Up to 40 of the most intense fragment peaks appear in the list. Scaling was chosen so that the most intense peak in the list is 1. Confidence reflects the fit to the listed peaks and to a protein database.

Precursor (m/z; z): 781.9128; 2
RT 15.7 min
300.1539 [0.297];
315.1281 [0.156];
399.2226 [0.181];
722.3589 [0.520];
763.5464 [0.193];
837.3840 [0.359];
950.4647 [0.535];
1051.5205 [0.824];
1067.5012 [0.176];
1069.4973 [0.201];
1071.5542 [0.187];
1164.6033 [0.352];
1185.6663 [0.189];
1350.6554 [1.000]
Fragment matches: y7 = 722.3589; y8 +D = 837.3840; y9 +L = 950.4647; y10 +T = 1051.5205; y11 +L = 1164.6033; y13 +GE = 1350.6554; b4 = 399.2226; int(IGE) = 300.1539; int(DQA) = 315.1281
Proposed sequence: VIGELTLDQAYGGAR
Posterior probability: 90%
Modifications: none; Formula: C68H111N19O23; Monoisotopic mass: 1561.8100 Da; Mass error: +0.7 ppm; Bond coverage: 6 of 14; Residues whose order the peaks leave open: V1-I2, G3-E4, Q9-R15

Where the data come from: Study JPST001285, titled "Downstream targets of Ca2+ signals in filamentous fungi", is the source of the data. The study asks how calcium signals in hyphae of the filamentous fungus Aspergillus nidulans are passed to downstream targets. GFP- or RFP-tagged calmodulin and the calmodulin-dependent kinases CmkA, CmkB and CmkC were immunoprecipitated, and co-precipitating proteins were identified by LC-MS/MS against an untagged wild type control. This dataset holds two runs from the CmkC pull-down. Sample conditions: organism: Aspergillus nidulans. Digestion protease: trypsin. The instrument in this experiment was Q Exactive; ions were fragmented by HCD.